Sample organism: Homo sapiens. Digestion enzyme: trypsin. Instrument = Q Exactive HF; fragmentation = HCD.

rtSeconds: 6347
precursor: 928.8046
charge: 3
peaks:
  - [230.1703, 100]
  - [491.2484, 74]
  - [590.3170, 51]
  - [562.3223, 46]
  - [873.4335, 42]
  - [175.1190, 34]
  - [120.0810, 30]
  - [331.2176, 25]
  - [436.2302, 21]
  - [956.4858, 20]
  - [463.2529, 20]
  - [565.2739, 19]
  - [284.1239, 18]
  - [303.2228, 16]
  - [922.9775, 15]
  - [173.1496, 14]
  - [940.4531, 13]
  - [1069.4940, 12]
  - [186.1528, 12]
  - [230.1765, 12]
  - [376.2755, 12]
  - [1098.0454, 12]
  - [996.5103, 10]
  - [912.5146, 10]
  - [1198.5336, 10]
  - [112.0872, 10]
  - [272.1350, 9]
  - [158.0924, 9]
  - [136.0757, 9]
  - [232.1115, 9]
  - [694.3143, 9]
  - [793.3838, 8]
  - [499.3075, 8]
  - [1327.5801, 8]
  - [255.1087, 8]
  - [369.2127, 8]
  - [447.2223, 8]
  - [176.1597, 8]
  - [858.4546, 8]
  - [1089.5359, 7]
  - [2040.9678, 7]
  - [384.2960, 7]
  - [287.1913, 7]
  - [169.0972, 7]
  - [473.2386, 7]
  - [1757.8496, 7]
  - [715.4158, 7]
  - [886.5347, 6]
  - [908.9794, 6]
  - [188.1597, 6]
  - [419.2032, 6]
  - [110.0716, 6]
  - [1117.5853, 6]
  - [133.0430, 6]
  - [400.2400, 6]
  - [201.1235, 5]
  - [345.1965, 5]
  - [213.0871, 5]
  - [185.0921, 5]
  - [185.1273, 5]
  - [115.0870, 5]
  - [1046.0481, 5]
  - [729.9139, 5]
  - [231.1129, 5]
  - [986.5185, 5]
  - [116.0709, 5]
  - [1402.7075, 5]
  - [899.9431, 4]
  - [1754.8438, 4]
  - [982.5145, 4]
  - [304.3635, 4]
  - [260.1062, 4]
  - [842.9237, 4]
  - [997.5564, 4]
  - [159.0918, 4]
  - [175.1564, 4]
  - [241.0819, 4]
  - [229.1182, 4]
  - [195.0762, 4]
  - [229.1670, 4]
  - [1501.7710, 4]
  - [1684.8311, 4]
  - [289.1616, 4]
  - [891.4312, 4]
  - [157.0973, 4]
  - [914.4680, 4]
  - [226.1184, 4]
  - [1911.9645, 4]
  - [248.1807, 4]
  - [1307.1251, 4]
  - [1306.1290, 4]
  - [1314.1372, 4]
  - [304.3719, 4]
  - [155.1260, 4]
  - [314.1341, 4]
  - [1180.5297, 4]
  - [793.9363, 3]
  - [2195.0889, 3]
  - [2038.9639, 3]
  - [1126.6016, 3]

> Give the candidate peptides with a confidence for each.
[TMT6plex]-TC[Carbamidomethyl]VPADINK[TMT6plex]EEEFVEEFNR (0.99)

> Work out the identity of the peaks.
230.17 tag ion
491.25 b2
590.32 b3
562.32 a3
873.43 b6
175.12 y1
120.08 immonium F
331.22 b1
436.23 y3
956.49 y13++
463.25 a2
565.27 y4
284.12 int PAD
303.22 a1
922.98 b12++
940.45 y7
1069.49 y8
1098.05 y16++
996.51 b13++
1198.53 y9
112.09 immonium R-NH3
272.14 y2-NH3
158.09 y1-NH3
232.11 int C[Carbamidomethyl]V-CO
694.31 y5
793.38 y6
1327.58 y10
858.45 b11++
1089.54 y16-NH3++
169.10 int PA
473.24 b2-H2O
419.20 y3-NH3
133.04 immonium C(cam)
201.12 int DI-CO
1046.05 b14++
986.52 b7
899.94 y12++
260.11 int C[Carbamidomethyl]V
842.92 y11++
229.12 int DI
1684.83 y11
289.16 y2
891.43 y12-NH3++
914.47 b12-NH3++
1911.96 y13
1180.53 y9-H2O
793.94 b10++
2195.09 y16

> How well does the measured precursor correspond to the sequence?
The theoretical m/z is 928.8020, which gives an error of +2.8 ppm.

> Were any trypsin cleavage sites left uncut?
1, after K9.

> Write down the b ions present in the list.
b1, b2, b3, b6, b7, b10, b11, b12, b13 and b14.

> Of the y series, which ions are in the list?
y1, y2, y3, y4, y5, y6, y7, y8, y9, y10, y11, y12, y13 and y16.